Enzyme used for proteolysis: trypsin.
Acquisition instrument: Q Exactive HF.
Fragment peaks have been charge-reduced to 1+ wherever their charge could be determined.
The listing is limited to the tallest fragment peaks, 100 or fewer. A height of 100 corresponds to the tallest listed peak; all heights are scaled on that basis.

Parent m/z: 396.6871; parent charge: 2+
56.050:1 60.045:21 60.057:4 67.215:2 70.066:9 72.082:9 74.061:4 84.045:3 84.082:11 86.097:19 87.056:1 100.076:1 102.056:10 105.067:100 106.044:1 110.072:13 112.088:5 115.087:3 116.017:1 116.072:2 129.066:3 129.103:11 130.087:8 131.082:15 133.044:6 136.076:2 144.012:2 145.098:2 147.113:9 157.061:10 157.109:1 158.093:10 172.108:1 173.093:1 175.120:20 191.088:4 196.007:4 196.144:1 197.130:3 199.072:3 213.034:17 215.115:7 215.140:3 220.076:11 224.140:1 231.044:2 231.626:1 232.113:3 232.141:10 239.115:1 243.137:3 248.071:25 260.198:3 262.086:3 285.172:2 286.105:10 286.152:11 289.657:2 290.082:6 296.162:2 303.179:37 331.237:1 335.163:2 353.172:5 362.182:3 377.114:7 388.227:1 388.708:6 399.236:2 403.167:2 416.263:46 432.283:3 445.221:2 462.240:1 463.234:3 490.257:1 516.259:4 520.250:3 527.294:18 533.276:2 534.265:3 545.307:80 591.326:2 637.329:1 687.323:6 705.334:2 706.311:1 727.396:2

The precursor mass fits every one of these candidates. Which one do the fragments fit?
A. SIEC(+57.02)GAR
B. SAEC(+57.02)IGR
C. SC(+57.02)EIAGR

Option: C; peptide: SC(+57.02)EIAGR. Series b and y, matched ions: 4 for A, 4 for B and 9 for C.

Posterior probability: 0.99
Annotated peaks:
* 545.307 = y5
* 416.263 = y4
* 303.179 = y3
* 248.071 = b2
* 60.045 = a1
* 175.120 = y1
* 86.097 = imm(L/I)
* 527.294 = y5-H2O
* 220.076 = a2
* 286.152 = y3-NH3
* 102.056 = imm(E)
* 158.093 = y1-NH3
* 232.141 = y2
* 215.115 = y2-NH3
* 377.114 = b3
* 687.323 = y6-H2O
* 290.082 = internal-C(+57.02)E
* 133.044 = imm(C(cam))
* 112.088 = imm(R-NH3)
* 353.172 = y6^2
* 262.086 = internal-C(+57.02)E-CO
* 84.045 = imm(E-H2O)
* 243.137 = internal-EI
* 129.066 = internal-AG
* 215.140 = internal-EI-CO
* 705.334 = y6
* 399.236 = y4-NH3
* 403.167 = internal-C(+57.02)EI
* 157.109 = y1-H2O